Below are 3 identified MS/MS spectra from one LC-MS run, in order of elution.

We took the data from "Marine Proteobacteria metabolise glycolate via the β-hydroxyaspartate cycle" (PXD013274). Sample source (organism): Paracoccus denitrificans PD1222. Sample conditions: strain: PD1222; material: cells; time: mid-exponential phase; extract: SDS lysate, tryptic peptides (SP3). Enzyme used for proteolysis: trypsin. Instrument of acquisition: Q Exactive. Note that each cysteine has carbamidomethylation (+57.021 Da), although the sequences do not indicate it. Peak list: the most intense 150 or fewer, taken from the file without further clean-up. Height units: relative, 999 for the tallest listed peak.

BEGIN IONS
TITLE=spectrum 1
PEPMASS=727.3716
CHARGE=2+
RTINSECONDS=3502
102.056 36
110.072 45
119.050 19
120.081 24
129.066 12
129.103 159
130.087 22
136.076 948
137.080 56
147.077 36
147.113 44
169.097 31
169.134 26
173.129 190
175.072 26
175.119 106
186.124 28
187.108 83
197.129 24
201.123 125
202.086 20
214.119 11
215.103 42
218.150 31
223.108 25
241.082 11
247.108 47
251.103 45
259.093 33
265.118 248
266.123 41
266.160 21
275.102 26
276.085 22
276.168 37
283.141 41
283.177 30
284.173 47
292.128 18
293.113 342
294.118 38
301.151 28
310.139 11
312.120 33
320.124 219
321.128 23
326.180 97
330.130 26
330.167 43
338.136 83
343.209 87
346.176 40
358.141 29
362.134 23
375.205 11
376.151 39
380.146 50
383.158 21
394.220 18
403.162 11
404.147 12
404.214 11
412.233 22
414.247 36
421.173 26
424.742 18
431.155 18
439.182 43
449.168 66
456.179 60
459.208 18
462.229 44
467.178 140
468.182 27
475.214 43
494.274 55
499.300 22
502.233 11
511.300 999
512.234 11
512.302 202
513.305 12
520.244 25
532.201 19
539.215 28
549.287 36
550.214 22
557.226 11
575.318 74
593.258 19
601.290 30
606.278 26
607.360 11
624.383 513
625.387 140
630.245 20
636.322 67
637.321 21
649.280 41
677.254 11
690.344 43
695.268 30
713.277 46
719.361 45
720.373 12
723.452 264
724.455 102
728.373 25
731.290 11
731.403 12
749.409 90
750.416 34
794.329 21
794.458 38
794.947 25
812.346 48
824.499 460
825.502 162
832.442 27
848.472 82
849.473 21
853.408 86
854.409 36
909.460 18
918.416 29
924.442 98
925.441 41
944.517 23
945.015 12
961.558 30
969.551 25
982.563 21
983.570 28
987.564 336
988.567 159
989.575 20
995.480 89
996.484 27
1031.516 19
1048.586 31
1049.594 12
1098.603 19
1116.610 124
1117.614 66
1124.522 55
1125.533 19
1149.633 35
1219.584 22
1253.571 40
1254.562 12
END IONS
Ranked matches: {"SSYEYTVIPAPAR": "99%"}
Theoretical neutral mass: 1452.7249 Da
Mass error: +2.6 ppm
Species: Paracoccus denitrificans
Measured neutral mass: 1452.729 Da
Annotation:
Imm-E 102.056
Imm-Y 136.076
Imm-Y M+1 137.080
a2 147.077
internal PA 169.097
internal TV-CO 173.129
b2 175.072
y1 175.119
internal TV 201.123
internal SY-CO 223.108
internal YT-H2O 247.108
internal SY 251.103
internal YT 265.118
internal YT M+1 266.123
internal YE-H2O 275.102
internal YE 293.113
internal YE M+1 294.118
a3 310.139
b3-H2O 320.124
b3-H2O M+1 321.128
y3-NH3 326.180
b3 338.136
y3 343.209
internal SYE-H2O 362.134
internal SYE 380.146
y4 414.247
a4 439.182
b4-H2O 449.168
internal YEY 456.179
b4 467.178
b4 M+1 468.182
y5-NH3 494.274
y5 511.300
y5 M+1 512.302
y5 M+2 513.305
internal YEYT 557.226
y6-NH3 607.360
y6 624.383
y6 M+1 625.387
b5 630.245
b6-H2O 713.277
y7 723.452
y7 M+1 724.455
b6 731.290
b7-H2O 812.346
y8 824.499
y8 M+1 825.502
y9-H2O 969.551
y9 987.564
y9 M+1 988.567
y9 M+2 989.575
y10-H2O 1098.603
y10 1116.610
y10 M+1 1117.614

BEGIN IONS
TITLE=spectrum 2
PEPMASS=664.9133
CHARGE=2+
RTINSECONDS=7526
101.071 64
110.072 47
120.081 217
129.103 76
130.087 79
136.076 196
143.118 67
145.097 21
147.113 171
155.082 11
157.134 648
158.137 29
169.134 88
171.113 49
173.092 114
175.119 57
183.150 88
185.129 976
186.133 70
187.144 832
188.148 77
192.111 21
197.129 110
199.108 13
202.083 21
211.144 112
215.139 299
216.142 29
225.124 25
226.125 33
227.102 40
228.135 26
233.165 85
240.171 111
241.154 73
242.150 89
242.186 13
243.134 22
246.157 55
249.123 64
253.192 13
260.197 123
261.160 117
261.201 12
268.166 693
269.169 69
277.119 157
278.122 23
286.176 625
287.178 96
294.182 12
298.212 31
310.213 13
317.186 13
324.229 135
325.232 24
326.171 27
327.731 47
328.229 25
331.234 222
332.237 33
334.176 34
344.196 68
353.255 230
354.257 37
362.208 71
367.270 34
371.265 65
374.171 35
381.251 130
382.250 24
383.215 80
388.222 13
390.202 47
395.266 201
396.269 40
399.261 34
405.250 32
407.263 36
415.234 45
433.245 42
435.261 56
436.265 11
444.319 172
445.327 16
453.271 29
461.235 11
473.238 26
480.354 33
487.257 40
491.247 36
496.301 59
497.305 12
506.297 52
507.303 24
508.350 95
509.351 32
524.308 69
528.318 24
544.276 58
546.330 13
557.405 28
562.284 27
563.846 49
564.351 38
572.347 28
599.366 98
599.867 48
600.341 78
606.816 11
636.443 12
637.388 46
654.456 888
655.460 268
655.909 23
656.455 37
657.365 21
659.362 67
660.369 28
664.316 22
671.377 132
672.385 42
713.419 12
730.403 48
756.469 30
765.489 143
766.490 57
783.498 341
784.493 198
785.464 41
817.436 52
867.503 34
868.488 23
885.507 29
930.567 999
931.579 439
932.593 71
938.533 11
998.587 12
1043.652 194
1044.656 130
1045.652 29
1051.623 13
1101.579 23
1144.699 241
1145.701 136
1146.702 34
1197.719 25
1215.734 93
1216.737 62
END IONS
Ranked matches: {"IATLFEPLLALK": "99%"}
Theoretical neutral mass: 1327.8115 Da
Mass error: +0.4 ppm
Species: Paracoccus denitrificans
Measured neutral mass: 1327.812 Da
Annotation:
Imm-F 120.081
y1-H2O 129.103
y1-NH3 130.087
internal AT-CO 145.097
y1 147.113
internal AT-H2O 155.082
a2 157.134
a2 M+1 158.137
internal AT 173.092
internal PL-CO 183.150
b2 185.129
b2 M+1 186.133
internal TL-CO 187.144
internal TL-CO M+1 188.148
internal TL-H2O 197.129
internal EP-CO 199.108
internal PL 211.144
internal TL 215.139
internal TL M+1 216.142
internal EP 227.102
internal LF-CO 233.165
y2-H2O 242.186
internal FE-CO 249.123
y2 260.197
internal LF 261.160
y2 M+1 261.201
b3-H2O 268.166
b3-H2O M+1 269.169
internal FE 277.119
internal FE M+1 278.122
b3 286.176
b3 M+1 287.178
internal LLA 298.212
internal PLL 324.229
internal PLL M+1 325.232
y6++ 327.731
y3 331.234
y3 M+1 332.237
internal TLF-H2O 344.196
internal TLF 362.208
a4 371.265
internal FEP 374.171
b4-H2O 381.251
b4-H2O M+1 382.250
internal LFE 390.202
internal PLLA 395.266
internal PLLA M+1 396.269
b4 399.261
internal ATLF 433.245
y4 444.319
internal EPLL 453.271
internal LFEP 487.257
internal TLFE 491.247
internal PLLAL 508.350
internal PLLAL M+1 509.351
b5-H2O 528.318
b5 546.330
y5 557.405
y10-H2O++ 563.846
y10-H2O++ M+1 564.351
y11-H2O++ 599.366
y11-H2O++ M+1 599.867
y6 654.456
y6 M+1 655.460
prec-H2O++ 655.909
b6-H2O 657.365
y7-H2O 765.489
y7-H2O M+1 766.490
y7 783.498
b8-H2O 867.503
b8 885.507
y8 930.567
b9 998.587
y9 1043.652
y9 M+1 1044.656
y9 M+2 1045.652
b10-H2O 1051.623
y10 1144.699
y10 M+1 1145.701
y10 M+2 1146.702
y11-H2O 1197.719
y11 1215.734
y11 M+1 1216.737

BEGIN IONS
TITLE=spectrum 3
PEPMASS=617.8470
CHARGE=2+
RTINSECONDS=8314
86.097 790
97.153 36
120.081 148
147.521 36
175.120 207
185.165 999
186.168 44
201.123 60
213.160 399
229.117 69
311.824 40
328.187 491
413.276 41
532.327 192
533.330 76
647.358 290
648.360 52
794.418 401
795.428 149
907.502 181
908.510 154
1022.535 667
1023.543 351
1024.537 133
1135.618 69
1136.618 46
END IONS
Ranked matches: {"VLDLFDMILR": "99%"}
Theoretical neutral mass: 1233.6791 Da
Mass error: +0.3 ppm
Species: Paracoccus denitrificans
Measured neutral mass: 1233.679 Da
Annotation:
Imm-L/I 86.097
Imm-F 120.081
y1 175.120
a2 185.165
a2 M+1 186.168
internal LD-CO 201.123
b2 213.160
internal LD 229.117
b3 328.187
y4 532.327
y4 M+1 533.330
y5 647.358
y5 M+1 648.360
y6 794.418
y6 M+1 795.428
y7 907.502
y7 M+1 908.510
y8 1022.535
y8 M+1 1023.543
y8 M+2 1024.537
y9 1135.618
y9 M+1 1136.618